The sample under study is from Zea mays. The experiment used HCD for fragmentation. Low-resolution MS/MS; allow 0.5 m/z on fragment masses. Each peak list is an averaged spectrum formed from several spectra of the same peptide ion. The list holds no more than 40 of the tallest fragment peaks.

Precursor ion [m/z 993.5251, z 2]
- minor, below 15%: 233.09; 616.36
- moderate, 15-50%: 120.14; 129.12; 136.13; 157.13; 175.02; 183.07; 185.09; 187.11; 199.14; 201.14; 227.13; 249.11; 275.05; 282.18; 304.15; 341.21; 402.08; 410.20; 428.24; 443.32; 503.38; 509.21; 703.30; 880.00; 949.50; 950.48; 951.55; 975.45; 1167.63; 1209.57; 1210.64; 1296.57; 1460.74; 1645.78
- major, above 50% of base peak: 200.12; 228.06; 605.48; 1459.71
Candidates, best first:
  NIISVYETDTFSLLDKK: high
Calculated monoisotopic mass: 1985.0357 Da
Bond coverage: 11 of 16
Residues the ladder does not order: N1-I2, T8-D9, T10-F11, L14-D15
Matched peaks: imm(F) 120.14; y1-H2O 129.12; imm(Y) 136.13; a2 200.12; b2 228.06; y2 275.05; b3 341.21; b4-H2O 410.20; b4 428.24; y4 503.38; b5-H2O 509.21; y5 616.36; y6 703.30; y15++ 880.00; y8 951.55; y10 1167.63; y11 1296.57; y12 1459.71; y12 iso1 1460.74; y14 1645.78